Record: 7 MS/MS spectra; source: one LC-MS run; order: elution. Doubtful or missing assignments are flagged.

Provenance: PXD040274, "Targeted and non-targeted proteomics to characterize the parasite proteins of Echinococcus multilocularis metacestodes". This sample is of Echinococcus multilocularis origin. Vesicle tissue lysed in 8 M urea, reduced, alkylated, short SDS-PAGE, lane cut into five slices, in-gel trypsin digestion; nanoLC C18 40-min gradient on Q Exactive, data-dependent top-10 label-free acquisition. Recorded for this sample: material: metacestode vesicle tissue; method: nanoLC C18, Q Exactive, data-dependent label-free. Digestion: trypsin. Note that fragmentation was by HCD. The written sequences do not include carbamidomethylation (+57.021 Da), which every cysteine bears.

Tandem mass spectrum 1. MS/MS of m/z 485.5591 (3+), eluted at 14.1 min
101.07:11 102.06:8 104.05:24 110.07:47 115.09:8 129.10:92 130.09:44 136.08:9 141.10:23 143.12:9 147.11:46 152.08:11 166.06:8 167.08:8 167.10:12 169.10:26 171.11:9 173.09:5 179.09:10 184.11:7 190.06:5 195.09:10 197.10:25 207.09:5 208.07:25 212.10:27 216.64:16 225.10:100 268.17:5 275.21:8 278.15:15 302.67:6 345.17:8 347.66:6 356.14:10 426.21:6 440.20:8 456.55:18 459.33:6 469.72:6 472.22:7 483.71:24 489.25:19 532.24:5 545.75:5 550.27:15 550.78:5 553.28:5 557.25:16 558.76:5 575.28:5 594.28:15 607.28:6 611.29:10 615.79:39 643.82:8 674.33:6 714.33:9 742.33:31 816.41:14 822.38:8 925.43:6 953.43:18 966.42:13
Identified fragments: 147.11 y1 +K, 278.15 y2 +M, 489.25 y4 +PN, 674.33 y6 +GQ, 550.27 y10++, 615.79 y11++ +M, 456.55 y12+++ +H, 225.10 b2 +SH, 356.14 b3 +M, 207.09 b4++ +G, 966.42 b9, 483.71 b9++, 532.24 b10++ +P, 129.10 y1-H2O, 130.09 y1-NH3, 472.22 y4-NH3, 607.28 y11-NH3++, 197.10 a2, 184.11 int PN-CO, 212.10 int PN, 345.17 int MGR, 101.07 immonium Q, 104.05 immonium M, 110.07 immonium H
Shortlist:
  SHMGRPDGQPNMK (prob. 0.99)
Backbone bonds with an ion: 9 of 12
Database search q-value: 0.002

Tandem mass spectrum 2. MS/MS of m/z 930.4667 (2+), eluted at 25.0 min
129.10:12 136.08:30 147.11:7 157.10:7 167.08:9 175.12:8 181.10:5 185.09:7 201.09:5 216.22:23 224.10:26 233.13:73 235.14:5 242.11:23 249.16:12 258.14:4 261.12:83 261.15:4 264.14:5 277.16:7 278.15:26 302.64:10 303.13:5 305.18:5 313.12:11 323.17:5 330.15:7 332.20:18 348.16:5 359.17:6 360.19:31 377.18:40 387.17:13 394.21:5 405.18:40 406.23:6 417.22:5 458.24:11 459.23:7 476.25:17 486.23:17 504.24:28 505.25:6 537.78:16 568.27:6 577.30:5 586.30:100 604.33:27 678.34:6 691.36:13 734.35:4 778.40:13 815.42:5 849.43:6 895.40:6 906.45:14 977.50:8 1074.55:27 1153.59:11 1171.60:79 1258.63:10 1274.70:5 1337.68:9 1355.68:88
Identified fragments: 147.11 y1 +K, 305.18 y3 +GT, 406.23 y4 +T, 604.33 y6 +PT, 691.36 y7 +S, 778.40 y8 +S, 849.43 y9 +A, 906.45 y10 +G, 977.50 y11 +A, 1074.55 y12 +P, 537.78 y12++, 1171.60 y13 +P, 586.30 y13++, 1258.63 y14 +S, 1355.68 y15 +P, 678.34 y15++, 242.11 b3 +GSP, 405.18 b4 +Y, 504.24 b5 +V, 129.10 y1-H2O, 1153.59 y13-H2O, 577.30 y13-H2O++, 1337.68 y15-H2O, 224.10 b3-H2O, 387.17 b4-H2O, 486.23 b5-H2O, 377.18 a4, 476.25 a5, 157.10 int SP-CO, 167.08 int SP-H2O, 185.09 int SP, 233.13 int PY-CO, 261.12 int PY, 323.17 int PPAG, 330.15 int SPY-H2O, 348.16 int SPY, 360.19 int PYV, 136.08 immonium Y
Shortlist:
  GSPYVPSPPAGASSPTTGTK via the M+1 peak (prob. 0.99)
Backbone bonds with an ion: 15 of 19
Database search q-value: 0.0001

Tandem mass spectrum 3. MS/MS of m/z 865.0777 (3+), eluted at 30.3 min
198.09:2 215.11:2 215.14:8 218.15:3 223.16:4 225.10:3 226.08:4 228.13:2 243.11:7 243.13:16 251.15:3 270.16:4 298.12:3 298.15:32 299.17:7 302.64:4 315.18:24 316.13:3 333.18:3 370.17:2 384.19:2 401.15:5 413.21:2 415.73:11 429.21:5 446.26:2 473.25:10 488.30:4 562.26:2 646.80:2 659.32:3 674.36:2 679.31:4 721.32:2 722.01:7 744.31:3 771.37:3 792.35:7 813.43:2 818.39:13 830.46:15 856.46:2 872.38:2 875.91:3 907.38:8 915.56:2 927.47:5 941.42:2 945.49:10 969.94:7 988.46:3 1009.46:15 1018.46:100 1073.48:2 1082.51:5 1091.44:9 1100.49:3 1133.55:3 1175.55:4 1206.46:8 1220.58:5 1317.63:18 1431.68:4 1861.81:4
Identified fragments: 488.30 y4, 830.46 y7 +GRE, 415.73 y7++, 945.49 y8 +N(+0.98), 473.25 y8++, 646.80 y11++ +MTD, 818.39 y14++ +LTE, 875.91 y15++ +D, 941.42 y16++ +M, 969.94 y17++ +G, 1018.46 y18++ +P, 1082.51 y19++ +K, 722.01 y19+++, 1175.55 y20++ +W, 243.13 b2 +IE, 429.21 b3 +W, 1431.68 b12, 988.46 b17++, 813.43 y7-NH3, 927.47 y8-H2O, 1009.46 y18-H2O++, 215.14 a2, 298.12 int EW-H2O, 315.18 int WK, 316.13 int EW, 401.15 int PGMD
Shortlist:
  IEWKPGMDLTEMTDN(+0.98)GREGQKR via the M+1 peak (prob. 0.50)

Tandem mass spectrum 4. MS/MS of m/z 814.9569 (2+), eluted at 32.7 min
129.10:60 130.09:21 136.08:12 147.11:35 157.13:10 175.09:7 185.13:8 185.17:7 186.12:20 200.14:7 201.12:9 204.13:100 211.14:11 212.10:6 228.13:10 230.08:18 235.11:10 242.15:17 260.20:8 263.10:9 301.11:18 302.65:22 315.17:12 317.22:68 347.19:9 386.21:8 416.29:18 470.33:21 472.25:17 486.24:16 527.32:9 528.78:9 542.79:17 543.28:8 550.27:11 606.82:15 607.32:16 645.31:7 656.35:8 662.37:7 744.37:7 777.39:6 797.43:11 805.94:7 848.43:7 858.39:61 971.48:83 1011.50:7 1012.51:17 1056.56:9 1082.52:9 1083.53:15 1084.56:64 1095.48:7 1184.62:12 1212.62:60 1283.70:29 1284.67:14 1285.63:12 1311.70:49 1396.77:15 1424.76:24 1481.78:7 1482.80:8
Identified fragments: 147.11 y1 +K, 204.13 y2 +G, 317.22 y3 +I, 416.29 y4 +V, 228.13 b3 +GLG, 858.39 b8, 971.48 b9 +I, 486.24 b9++, 1084.56 b10 +I, 542.79 b10++, 1212.62 b11 +Q, 606.82 b11++, 1311.70 b12 +V, 656.35 b12++, 1424.76 b13 +I, 1481.78 b14 +G, 129.10 y1-H2O, 130.09 y1-NH3, 186.12 y2-H2O, 527.32 y5-NH3, 200.14 a3, 1283.70 a12, 1396.77 a13, 805.94 precursor-NH3++, 242.15 int IQ, 607.32 b11++ iso1
Shortlist:
  GLGTREEDIIQVIGK via the M+1 peak (prob. 0.99)
Backbone bonds with an ion: 8 of 14
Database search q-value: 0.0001

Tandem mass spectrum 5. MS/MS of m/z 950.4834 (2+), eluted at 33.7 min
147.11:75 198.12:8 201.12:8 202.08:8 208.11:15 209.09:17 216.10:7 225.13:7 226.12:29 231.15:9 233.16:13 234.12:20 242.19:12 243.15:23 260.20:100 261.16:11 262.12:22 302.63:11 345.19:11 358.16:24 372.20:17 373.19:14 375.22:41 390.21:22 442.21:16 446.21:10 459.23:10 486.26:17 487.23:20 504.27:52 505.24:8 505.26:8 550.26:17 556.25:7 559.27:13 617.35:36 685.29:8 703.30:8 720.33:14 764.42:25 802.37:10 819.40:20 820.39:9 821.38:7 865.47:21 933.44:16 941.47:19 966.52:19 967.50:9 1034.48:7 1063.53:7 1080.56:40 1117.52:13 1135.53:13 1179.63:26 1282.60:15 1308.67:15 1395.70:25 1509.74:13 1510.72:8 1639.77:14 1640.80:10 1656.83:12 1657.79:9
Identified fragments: 147.11 y1 +K, 260.20 y2 +L, 375.22 y3 +D, 617.35 y5 +IE, 764.42 y6 +F, 865.47 y7 +T, 966.52 y8 +T, 1080.56 y9 +N, 1179.63 y10 +V, 1308.67 y11 +E, 1509.74 y13 +NS, 1656.83 y14 +F, 243.15 b2 +KN, 390.21 b3 +F, 504.27 b4 +N, 720.33 b6 +SE, 819.40 b7 +V, 933.44 b8 +N, 1034.48 b9 +T, 1135.53 b10 +T, 1282.60 b11 +F, 1395.70 b12 +I, 1639.77 b14 +ED, 820.39 b14++, 242.19 y2-H2O, 486.26 y4-H2O, 1063.53 y9-NH3, 225.13 b2-H2O, 226.12 b2-NH3, 372.20 b3-H2O, 373.19 b3-NH3, 487.23 b4-NH3, 703.30 b6-NH3, 802.37 b7-NH3, 1117.52 b10-H2O, 559.27 b10-H2O++, 941.47 precursor-NH3++, 202.08 int NS, 216.10 int NT, 233.16 int FI-CO, 234.12 int NF-CO, 261.16 int FI, 262.12 int NF, 358.16 int IED
Shortlist:
  KNFNSEVNTTFIEDLK via the M+1 peak (prob. 0.99)
Backbone bonds with an ion: 14 of 15
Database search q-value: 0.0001

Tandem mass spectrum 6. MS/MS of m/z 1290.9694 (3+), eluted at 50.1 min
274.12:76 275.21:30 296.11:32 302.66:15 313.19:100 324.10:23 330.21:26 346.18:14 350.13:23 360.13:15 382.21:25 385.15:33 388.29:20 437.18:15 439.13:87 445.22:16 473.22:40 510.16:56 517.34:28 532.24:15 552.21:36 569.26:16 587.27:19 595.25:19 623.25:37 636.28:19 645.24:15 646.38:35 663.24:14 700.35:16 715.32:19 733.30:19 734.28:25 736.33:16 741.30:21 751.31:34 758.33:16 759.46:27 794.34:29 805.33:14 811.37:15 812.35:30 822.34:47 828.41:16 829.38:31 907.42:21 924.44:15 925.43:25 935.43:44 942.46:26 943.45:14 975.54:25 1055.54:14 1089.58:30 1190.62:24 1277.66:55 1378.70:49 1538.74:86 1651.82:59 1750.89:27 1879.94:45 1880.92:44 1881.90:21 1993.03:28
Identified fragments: 275.21 y2 +KK, 388.29 y3 +L, 517.34 y4 +E, 646.38 y5 +E, 759.46 y6 +I, 975.54 y8 +SE, 1089.58 y9 +N, 1190.62 y10 +T, 1277.66 y11 +S, 1378.70 y12 +T, 1538.74 y13 +C, 1651.82 y14 +I, 1750.89 y15 +V, 1879.94 y16 +E, 1993.03 y17 +I, 313.19 b3 +AQL, 473.22 b4 +C, 636.28 b5 +Y, 751.31 b6 +D, 822.34 b7 +A, 935.43 b8 +I, 733.30 b6-H2O, 734.28 b6-NH3, 805.33 b7-NH3, 445.22 a4, 274.12 int LC, 296.11 int CY-CO, 324.10 int CY, 350.13 int YDA, 437.18 int LCY, 439.13 int CYD, 510.16 int CYDA, 552.21 int LCYD
Shortlist:
  AQLCYDAINGAGTDELALIEVICTSTNSEIEELKK via the M+2 peak (prob. 0.90)
  AQLCYDAIN(+0.98)GAGTDELALIEVICTSTNSEIEELKK via the M+1 peak (prob. 0.05)
Either deamidation, or the instrument picked a heavier isotope.
Backbone bonds with an ion: 21 of 34
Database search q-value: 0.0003

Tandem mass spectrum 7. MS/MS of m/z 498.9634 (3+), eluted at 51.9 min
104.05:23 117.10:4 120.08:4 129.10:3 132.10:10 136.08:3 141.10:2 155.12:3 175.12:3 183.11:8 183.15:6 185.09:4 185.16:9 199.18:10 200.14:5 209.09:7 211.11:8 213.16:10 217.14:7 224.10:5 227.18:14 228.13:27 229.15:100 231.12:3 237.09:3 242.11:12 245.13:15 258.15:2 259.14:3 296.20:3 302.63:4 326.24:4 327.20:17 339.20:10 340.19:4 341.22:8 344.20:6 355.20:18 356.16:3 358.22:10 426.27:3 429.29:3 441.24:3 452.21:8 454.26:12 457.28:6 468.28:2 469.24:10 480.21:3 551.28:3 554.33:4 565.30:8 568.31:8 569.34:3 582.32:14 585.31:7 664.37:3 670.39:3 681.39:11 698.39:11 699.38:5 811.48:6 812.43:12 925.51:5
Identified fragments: 132.10 y1 +L, 229.15 y2 +P, 228.13 b2 +IN, 469.24 b5 +PSG, 582.32 b6 +I, 681.39 b7 +V, 812.43 b8 +M, 925.51 b9 +L, 339.20 y3-H2O, 340.19 y3-NH3, 211.11 b2-NH3, 452.21 b5-NH3, 565.30 b6-NH3, 664.37 b7-NH3, 200.14 a2, 441.24 a5, 554.33 a6, 185.09 int PS, 185.16 int IV-CO, 199.18 int LI-CO, 213.16 int IV, 217.14 int ML-CO, 224.10 int PSG-H2O, 227.18 int LI, 231.12 int VM, 242.11 int PSG, 245.13 int ML, 258.15 int SGI, 326.24 int LIV, 341.22 int IVQ, 344.20 int IVM, 355.20 int PSGI, 356.16 int NPSG, 358.22 int MLI, 457.28 int IVML, 585.31 int PSGIVM, 104.05 immonium M
Shortlist:
  INPSGIVMLIVQPL via the M+1 peak (prob. 0.99)
Backbone bonds with an ion: 8 of 13
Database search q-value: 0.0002